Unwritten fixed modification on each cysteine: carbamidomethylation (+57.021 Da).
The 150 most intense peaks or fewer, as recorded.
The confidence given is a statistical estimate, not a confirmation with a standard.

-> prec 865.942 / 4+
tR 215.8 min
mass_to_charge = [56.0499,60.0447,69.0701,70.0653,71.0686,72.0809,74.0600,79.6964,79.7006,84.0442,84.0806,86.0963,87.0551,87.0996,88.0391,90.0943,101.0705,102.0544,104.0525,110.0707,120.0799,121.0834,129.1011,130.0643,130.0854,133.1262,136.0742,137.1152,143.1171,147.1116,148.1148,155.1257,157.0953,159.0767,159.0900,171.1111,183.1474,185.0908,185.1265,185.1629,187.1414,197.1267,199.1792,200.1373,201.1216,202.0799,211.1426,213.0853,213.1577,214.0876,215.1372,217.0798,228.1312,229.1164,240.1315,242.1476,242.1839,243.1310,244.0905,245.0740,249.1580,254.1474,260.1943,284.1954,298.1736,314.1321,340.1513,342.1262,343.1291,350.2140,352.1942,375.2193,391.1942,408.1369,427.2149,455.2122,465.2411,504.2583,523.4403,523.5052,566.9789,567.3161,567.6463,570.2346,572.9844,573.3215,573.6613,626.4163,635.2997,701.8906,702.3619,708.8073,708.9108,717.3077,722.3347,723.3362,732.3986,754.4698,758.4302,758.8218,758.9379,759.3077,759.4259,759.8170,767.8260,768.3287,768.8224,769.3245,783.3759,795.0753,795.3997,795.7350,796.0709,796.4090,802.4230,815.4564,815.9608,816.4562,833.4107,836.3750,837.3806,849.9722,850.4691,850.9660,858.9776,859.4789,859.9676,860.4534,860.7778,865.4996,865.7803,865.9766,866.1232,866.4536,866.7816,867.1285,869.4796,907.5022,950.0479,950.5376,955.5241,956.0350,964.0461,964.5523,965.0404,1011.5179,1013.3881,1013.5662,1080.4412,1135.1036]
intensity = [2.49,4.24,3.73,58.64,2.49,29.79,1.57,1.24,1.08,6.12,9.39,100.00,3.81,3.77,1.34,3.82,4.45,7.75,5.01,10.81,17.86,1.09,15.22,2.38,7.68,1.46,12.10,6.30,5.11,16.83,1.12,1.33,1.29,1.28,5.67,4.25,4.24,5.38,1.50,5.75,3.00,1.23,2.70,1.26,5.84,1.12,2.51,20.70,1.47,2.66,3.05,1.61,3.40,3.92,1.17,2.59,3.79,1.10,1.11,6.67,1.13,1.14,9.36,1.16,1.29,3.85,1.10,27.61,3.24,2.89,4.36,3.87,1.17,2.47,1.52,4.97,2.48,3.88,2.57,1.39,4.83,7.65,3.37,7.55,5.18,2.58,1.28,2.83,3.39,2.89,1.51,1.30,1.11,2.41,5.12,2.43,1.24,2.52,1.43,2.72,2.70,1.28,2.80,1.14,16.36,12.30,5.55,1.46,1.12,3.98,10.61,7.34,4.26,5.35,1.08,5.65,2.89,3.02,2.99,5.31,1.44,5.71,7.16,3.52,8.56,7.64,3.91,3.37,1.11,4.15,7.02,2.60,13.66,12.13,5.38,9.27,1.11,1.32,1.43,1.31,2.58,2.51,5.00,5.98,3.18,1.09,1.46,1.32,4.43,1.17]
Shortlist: {"GLLKTLQKLDEYLNSPLPDEIDENSMEDIK": "99%"}
Modified residues: none
Molecular formula: C151H246N36O54S
Calculated mass: 3459.7331 Da
Matched intensity: 66%
Bond coverage: 18 of 29
Protein: Chloride intracellular channel protein 4 (CLIC4, Q9Y696)
Residues: 143-172
Taxon: Homo sapiens
Residues the ladder does not order: G1-L2, K4-L6, K8-Y12, P18-I21, D22-E23
Annotated peaks:
y1 147.1116
y1^2+ 74.0600
y2 260.1943
y3 375.2193
y4 504.2583
y5 635.2997
y6 722.3347
y7 836.3750
y9 1080.4412
y13^2+ 767.8260
b2 171.1111
b3 284.1954
b6 626.4163
b7 754.4698
b12^2+ 701.8906
b13^2+ 758.4302
b14^2+ 815.4564
b15^2+ 858.9776
b15^3+ 572.9844
b16^2+ 907.5022
b17^2+ 964.0461
y1-H2O 129.1011
y1-NH3 130.0854
y2-H2O 242.1839
y13-H2O^2+ 758.8218
y13-NH3^2+ 759.3077
b15-H2O^2+ 849.9722
b15-NH3^2+ 850.4691
b17-NH3^2+ 955.5241
a2 143.1171
internal SP-CO 157.0953
internal PL-CO 183.1474
internal SP 185.0908
internal TL-CO 187.1414
internal TL-H2O 197.1267
internal LN-CO 200.1373
internal LD-CO 201.1216
internal NS 202.0799
internal PL 211.1426
internal PD 213.0853
internal TL 215.1372
internal DE-CO 217.0798
internal LN 228.1312
internal LD 229.1164
internal LQ 242.1476
internal EI 243.1310
internal EN 244.0905
internal DE 245.0740
internal SPL 298.1736
internal PDE 342.1262
internal YLN 391.1942
internal DEY 408.1369
internal LPDE 455.2122
internal PDEID 570.2346
imm(S) 60.0447
imm(P) 70.0653
imm(E-H2O) 84.0442
imm(K-NH3) 84.0806
imm(L/I) 86.0963
imm(N) 87.0551
imm(D) 88.0391
imm(Q) 101.0705
imm(E) 102.0544
imm(M) 104.0525
imm(Y) 136.0742
imm(P) iso1 71.0686
imm(L/I) iso1 87.0996
y1 iso1 148.1148
internal PD iso1 214.0876
internal PDE iso1 343.1291
b15^3+ iso1 573.3215
b15^3+ iso2 573.6613
y6 iso1 723.3362
y13^2+ iso1 768.3287
b14^2+ iso1 815.9608
b14^2+ iso2 816.4562
y7 iso1 837.3806
b15-NH3^2+ iso1 850.9660
b15^2+ iso1 859.4789
b17^2+ iso1 964.5523

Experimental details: The sample was sourced from Homo sapiens. SILAC-labelled U2OS cells treated with proteasome inhibitor or control; subcellular fractionation (cytosol, nucleus, membrane, cytoskeleton, total lysate); protein/peptide fractionation; trypsin digestion; LC-MS/MS on Q Exactive. The sample: strain: U2OS; material: cells; method: SILAC labelling, Q Exactive. The protease used was trypsin. Method used for fragmentation: HCD.